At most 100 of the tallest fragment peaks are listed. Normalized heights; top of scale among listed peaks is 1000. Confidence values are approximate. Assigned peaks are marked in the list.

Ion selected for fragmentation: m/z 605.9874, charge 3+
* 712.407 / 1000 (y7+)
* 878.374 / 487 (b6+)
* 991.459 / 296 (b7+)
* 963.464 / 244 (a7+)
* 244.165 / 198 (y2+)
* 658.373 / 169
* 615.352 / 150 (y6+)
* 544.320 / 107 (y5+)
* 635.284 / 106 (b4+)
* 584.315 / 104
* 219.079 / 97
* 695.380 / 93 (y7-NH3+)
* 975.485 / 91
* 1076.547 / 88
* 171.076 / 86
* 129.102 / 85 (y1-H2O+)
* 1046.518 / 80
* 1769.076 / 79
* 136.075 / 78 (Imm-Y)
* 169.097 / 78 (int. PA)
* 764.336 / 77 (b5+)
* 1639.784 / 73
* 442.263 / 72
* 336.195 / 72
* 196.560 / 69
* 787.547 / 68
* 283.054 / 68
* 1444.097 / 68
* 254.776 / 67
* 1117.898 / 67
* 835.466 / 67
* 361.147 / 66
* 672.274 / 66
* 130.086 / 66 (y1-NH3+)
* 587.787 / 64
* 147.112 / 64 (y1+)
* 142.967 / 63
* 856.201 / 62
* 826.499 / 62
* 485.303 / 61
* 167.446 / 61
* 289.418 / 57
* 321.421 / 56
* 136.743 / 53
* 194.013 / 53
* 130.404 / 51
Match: REYWENLLPASGRPK
Chance of being right: 99%
Modifications: none; Error: -1.3 ppm; Explained intensity: 58%; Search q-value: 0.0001

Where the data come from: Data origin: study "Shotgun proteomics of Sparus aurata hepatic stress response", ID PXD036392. Sample: Sparus aurata. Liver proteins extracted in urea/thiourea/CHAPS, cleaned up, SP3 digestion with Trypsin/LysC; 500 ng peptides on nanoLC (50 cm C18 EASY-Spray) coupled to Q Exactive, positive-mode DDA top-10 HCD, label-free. Sample conditions: material: liver; trial: overcrowding; time: 54 days. Proteins were subjected to digestion with trypsin. MS/MS acquired on Q Exactive.